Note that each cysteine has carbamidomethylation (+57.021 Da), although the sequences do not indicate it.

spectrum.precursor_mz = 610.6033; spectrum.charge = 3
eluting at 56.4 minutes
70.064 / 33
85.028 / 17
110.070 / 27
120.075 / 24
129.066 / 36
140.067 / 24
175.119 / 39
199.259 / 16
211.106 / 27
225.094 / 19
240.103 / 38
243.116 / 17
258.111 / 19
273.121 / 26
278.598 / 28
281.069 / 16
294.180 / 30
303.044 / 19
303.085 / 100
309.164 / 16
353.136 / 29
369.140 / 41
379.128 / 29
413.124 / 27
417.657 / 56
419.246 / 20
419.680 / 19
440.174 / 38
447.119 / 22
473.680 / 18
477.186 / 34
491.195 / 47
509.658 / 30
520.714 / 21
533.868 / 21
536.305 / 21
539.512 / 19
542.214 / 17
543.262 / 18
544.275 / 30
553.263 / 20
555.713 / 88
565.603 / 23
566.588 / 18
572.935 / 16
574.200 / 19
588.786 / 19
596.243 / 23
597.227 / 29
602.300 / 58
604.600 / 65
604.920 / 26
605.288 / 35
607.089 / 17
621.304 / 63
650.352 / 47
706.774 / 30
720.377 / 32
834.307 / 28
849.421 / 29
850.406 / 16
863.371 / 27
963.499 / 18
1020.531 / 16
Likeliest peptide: NN(+0.98)HSHNEFEVSDMLR (confidence 50%); else N(+0.98)NHSHNEFEVSDMLR (confidence 35%); else NNHSHN(+0.98)EFEVSDMLR (confidence 10%)
Source protein: Glutamate decarboxylase (L484_007798, W9REF8)
Peaks accounted for (first sequence):
175.119 y1
419.246 y3
621.304 y5
720.377 y6
849.421 y7
353.136 b6++
834.307 b7
417.657 b7++
491.195 b8++
555.713 b9++
574.200 b5-NH3
596.243 b10-H2O++
604.600 precursor-H2O+++
604.920 precursor-NH3+++
477.186 int(N(+0.98)HSH)
110.070 immonium H

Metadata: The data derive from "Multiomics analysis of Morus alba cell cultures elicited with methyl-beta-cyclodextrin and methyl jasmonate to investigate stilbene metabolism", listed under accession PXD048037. Sample origin: Morus alba. Sample conditions: material: suspension culture cells; extract: total protein, phenol extraction, tryptic digest. Enzyme: trypsin. Mass spectrometer 6550 iFunnel Q-TOF LC/MS, fragmentation CID.